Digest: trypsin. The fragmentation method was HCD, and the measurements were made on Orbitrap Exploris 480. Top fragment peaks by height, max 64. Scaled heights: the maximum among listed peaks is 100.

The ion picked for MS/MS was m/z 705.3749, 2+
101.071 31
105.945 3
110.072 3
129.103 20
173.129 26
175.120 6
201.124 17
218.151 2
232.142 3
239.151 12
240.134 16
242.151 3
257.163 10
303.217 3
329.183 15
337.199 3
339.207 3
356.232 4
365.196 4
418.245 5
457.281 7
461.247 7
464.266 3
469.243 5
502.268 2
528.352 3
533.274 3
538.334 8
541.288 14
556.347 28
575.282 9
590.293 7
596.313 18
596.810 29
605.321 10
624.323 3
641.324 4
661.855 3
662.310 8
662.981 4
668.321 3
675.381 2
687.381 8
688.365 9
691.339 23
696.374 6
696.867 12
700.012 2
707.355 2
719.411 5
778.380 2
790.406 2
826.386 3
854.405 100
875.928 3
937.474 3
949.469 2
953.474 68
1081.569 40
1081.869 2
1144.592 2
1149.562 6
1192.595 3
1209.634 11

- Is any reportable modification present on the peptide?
  No reportable modification.

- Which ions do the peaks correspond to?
  y1 = 175.12, y2 = 232.14, y4 = 461.25, y5 = 590.29, y6 = 691.34, y7 = 854.41, y8 = 953.47, y9 = 1081.57, y9²⁺ = 541.29, y10 = 1209.63, y10²⁺ = 605.32, y11²⁺ = 661.86, b2 = 201.12, b3 = 329.18, b4 = 457.28, b5 = 556.35, b6 = 719.41, y10-NH3 = 1192.60, y10-H2O²⁺ = 596.31, y10-NH3²⁺ = 596.81, b5-H2O = 538.33, a2 = 173.13, a5 = 528.35, p-H2O²⁺ = 696.37, p-NH3²⁺ = 696.87, int(LQ) = 242.15, int(QK) = 257.16, int(QKV) = 356.23, imm Q = 101.07

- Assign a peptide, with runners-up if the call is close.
  SLQKVYTEQTGR
Match probability: 99%
Next best: nothing close

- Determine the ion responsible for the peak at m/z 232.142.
  The peak at m/z 232.142 comes from y2, that is, the last 2 residues (GR), charge 1+.

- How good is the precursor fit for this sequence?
  With a calculated m/z of 705.3728, the error comes to +3.0 ppm.

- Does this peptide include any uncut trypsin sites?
  The enzyme failed to cut after K4, giving a count of 1.